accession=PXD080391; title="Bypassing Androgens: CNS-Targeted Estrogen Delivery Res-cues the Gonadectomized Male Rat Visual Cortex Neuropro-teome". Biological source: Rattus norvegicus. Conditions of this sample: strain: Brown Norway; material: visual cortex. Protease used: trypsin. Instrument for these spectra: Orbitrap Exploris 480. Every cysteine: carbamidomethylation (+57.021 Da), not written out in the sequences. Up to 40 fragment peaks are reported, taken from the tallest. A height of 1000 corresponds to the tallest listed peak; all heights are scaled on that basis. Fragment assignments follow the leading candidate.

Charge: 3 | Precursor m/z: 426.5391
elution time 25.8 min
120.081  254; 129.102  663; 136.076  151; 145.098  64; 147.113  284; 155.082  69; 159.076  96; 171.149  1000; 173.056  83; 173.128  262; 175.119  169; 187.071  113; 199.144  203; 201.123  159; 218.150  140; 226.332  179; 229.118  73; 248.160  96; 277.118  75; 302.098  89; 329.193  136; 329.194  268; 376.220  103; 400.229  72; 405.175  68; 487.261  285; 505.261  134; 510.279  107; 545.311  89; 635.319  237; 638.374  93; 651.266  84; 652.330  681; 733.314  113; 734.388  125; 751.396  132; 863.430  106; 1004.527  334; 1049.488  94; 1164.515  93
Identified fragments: 147.113 [y1]; 218.150 [y2]; 635.319 [y5]; 734.388 [y6]; 863.430 [y7]; 1049.488 [y9]; 1164.515 [y10]; 229.118 [b2]; 129.102 [y1-H2O]; 201.123 [a2]
Putative peptide: LDGEEVCKEAK (confidence 0.99)
Elemental formula: C52H88N14O21S | Monoisotopic mass: 1276.5969 Da | Error: -1.1 ppm | Share of listed intensity explained: 26% | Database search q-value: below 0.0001 | Source protein: Drebrin (Dbn1, Q07266) | Protein's organism: Rattus norvegicus
Further peaks fit a co-eluting peptide: RAPGQKPGPDLTSAPGR [z=4] - 175.119 [y1]; 329.193 [y3]; 400.229 [y4]; 487.261 [y5]; 510.279 [b5]; 638.374 [b6]; 1004.527 [b10]